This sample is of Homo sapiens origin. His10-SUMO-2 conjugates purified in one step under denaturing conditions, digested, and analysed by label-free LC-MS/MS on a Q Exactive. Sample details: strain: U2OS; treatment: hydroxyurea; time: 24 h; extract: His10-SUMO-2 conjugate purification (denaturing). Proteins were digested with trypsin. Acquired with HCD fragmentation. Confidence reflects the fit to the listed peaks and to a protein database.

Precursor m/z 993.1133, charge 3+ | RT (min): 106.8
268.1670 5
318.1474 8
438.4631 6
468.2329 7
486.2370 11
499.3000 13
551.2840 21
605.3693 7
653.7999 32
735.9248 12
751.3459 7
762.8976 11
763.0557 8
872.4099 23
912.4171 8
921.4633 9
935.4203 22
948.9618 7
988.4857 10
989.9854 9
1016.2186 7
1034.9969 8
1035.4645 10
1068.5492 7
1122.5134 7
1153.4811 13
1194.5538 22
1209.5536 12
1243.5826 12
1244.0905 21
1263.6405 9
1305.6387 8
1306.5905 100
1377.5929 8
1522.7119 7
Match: SMPAVMMQNYPGSYLPSSYSFSPYGSK picked at isotope +1
Certainty: very likely
Mods: none; Chemical formula: C134H194N30O41S3; Calculated mass: 2975.3180 Da; Matched intensity: 51%; Source protein: Zinc finger protein 609 (ZNF609, O15014); Protein positions: 1246-1272; Species: Homo sapiens
Explained peaks:
mz,ion
551.2840,y5
872.4099,y8
1035.4645,y9
1122.5134,y10
1209.5536,y11
1306.5905,y12
653.7999,y12^2
912.4171,y17^2
486.2370,b5
1153.4811,b10
468.2329,b5-H2O
268.1670,internal-PAV